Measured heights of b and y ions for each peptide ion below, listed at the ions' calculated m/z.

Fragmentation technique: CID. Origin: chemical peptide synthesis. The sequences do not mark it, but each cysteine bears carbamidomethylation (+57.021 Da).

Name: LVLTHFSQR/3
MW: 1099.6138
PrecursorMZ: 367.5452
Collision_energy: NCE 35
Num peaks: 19
152.092 1 y2++
175.119 1 y1
213.160 11 b2
269.143 1 y4++
282.679 1 b5++
303.178 1 y2
326.244 1 b3
337.672 3 y5++
356.213 1 b6++
388.196 4 y6++
390.210 1 y3
399.729 1 b7++
427.292 1 b4
444.738 100 y7++
494.272 10 y8++
537.278 1 y4
564.350 1 b5
674.337 1 y5
775.385 1 y6

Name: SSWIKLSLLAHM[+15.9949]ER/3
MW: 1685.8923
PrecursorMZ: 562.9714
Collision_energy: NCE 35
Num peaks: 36
175.071 19 b2
175.119 19 y1
226.102 5 y3++
294.632 28 y4++
304.162 14 y2
330.150 27 y5++
358.211 4 b6++
361.151 38 b3
386.692 19 y6++
443.234 14 y7++
451.197 32 y3
458.269 10 b8++
474.235 25 b4
486.750 26 y8++
543.292 95 y9++
550.329 25 b10++
588.256 79 y4
602.330 8 b5
607.340 54 y10++
618.859 13 b11++
659.293 73 y5
663.882 60 y11++
692.376 11 b12++
715.414 16 b6
756.898 100 b13++
756.921 100 y12++
772.377 19 y6
800.437 13 y13++
802.446 15 b7
885.461 1 y7
915.530 27 b8
972.493 5 y8
1028.614 9 b9
1085.577 2 y9
1099.651 11 b10
1213.672 1 y10

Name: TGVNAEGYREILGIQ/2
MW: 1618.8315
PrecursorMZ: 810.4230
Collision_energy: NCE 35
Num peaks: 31
258.145 1 b3
260.160 3 y2
317.182 12 y3
372.188 2 b4
414.751 1 y7++
430.266 19 y4
443.225 2 b5
474.730 1 b9++
496.282 1 y8++
539.252 4 b10++
543.350 3 y5
572.267 4 b6
624.833 11 y11++
672.393 74 y6
731.388 1 y13++
737.388 100 b14++
759.899 1 y14++
792.352 4 b8
828.494 14 y7
948.453 9 b9
991.557 5 y8
1048.579 21 y9
1077.496 9 b10
1177.621 11 y10
1190.580 58 b11
1248.658 5 y11
1303.664 92 b12
1360.686 24 b13
1362.701 4 y12
1461.770 1 y13
1473.770 38 b14

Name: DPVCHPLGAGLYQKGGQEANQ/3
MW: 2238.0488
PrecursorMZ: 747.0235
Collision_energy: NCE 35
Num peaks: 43
261.119 20 y2
312.155 2 b3
332.156 9 y3
353.652 1 b6++
416.201 1 y8++
461.199 14 y4
472.186 5 b4
474.224 1 b9++
480.231 8 y9++
502.735 6 b10++
559.277 49 b11++
561.762 13 y10++
589.258 5 y5
609.245 9 b5
640.808 68 b12++
646.279 7 y6
646.815 7 y12++
682.334 1 y13++
703.301 73 y7
704.838 82 b13++
706.298 7 b6
710.844 4 y14++
768.885 62 b14++
797.396 9 b15++
815.913 5 y16++
819.382 8 b7
825.906 18 b16++
831.396 22 y8
876.403 3 b8
889.936 100 b17++
947.440 7 b9
959.454 16 y9
964.458 4 y18++
1004.462 8 b10
1013.992 1 y19++
1062.518 1 y20++
1117.546 22 b11
1122.517 12 y10
1235.601 1 y11
1280.609 9 b12
1292.623 1 y12
1408.668 6 b13
1420.682 1 y14

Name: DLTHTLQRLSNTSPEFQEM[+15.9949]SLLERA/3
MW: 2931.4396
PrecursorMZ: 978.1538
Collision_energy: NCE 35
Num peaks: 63
301.187 1 y5++
330.166 2 b3
341.182 1 b6++
375.199 12 y3
405.211 3 b7++
418.221 2 y7++
467.225 10 b4
483.262 8 b8++
488.283 26 y4
539.804 6 b9++
546.771 3 y9++
568.273 16 b5
583.320 11 b10++
601.367 13 y5
620.306 10 y10++
640.341 24 b11++
681.357 17 b6
688.399 29 y6
690.865 23 b12++
733.353 92 y12++
734.381 100 b13++
776.869 8 y13++
782.908 6 b14++
809.415 12 b7
827.393 11 y14++
835.434 28 y7
847.429 62 b15++
884.415 17 y15++
920.963 30 b16++
964.477 31 y8
965.516 28 b8
984.473 4 y17++
984.992 4 b17++
1049.514 32 b18++
1062.523 26 y18++
1078.600 15 b9
1092.535 35 y9
1123.031 8 b19++
1126.552 16 y19++
1165.632 15 b10
1166.547 21 b20++
1183.094 12 y20++
1223.089 11 b21++
1233.618 57 y21++
1239.604 33 y10
1279.631 31 b22++
1279.675 31 b11
1302.148 8 y22++
1344.153 29 b23++
1352.672 13 y23++
1368.646 9 y11
1380.723 8 b12
1465.699 64 y12
1467.755 58 b13
1552.731 10 y13
1564.808 1 b14
1653.779 3 y14
1693.850 4 b15
1767.822 2 y15
1840.919 2 b16
1854.854 2 y16
1967.938 1 y17
1968.977 2 b17

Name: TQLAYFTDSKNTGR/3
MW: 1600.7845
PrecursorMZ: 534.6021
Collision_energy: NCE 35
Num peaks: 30
167.098 1 y3++
175.119 1 y1
224.119 1 y4++
230.114 11 b2
232.140 1 y2
288.167 1 y5++
331.683 4 y6++
333.188 1 y3
343.198 3 b3
389.196 1 y7++
414.235 2 b4
439.720 1 y8++
447.231 1 y4
513.254 4 y9++
575.326 1 y5
577.298 1 b5
578.288 1 b10++
594.786 9 y10++
630.304 17 y11++
635.309 1 b11++
662.358 1 y6
686.846 100 y12++
714.344 1 b13++
724.366 1 b6
750.876 1 y13++
777.385 1 y7
825.414 1 b7
878.433 1 y8
940.441 1 b8
1025.501 1 y9

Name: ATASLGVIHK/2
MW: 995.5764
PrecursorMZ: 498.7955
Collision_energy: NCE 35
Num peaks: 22
147.113 5 y1
173.092 12 b2
244.129 2 b3
277.176 1 y5++
284.172 15 y2
331.161 7 b4
333.719 3 y6++
377.235 10 y7++
397.256 20 y3
412.753 76 y8++
444.245 9 b5
463.277 32 y9++
496.324 1 y4
501.267 1 b6
553.346 100 y5
600.335 5 b7
666.430 30 y6
713.419 3 b8
753.462 39 y7
824.499 44 y8
850.478 26 b9
925.547 1 y9

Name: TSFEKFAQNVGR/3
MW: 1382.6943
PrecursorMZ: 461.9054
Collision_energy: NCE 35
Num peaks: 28
166.108 1 y3++
175.119 1 y1
189.087 7 b2
223.130 1 y4++
232.140 2 y2
287.159 1 y5++
297.150 1 b5++
322.677 1 y6++
331.209 1 y3
336.155 1 b3
370.684 1 b6++
396.212 1 y7++
406.203 1 b7++
445.252 4 y4
465.198 1 b4
524.780 7 y9++
527.254 1 b9++
573.310 1 y5
576.788 1 b10++
598.315 100 y10++
605.299 1 b11++
641.831 7 y11++
644.347 1 y6
740.361 1 b6
791.416 1 y7
811.398 1 b7
939.457 1 b8
1053.500 1 b9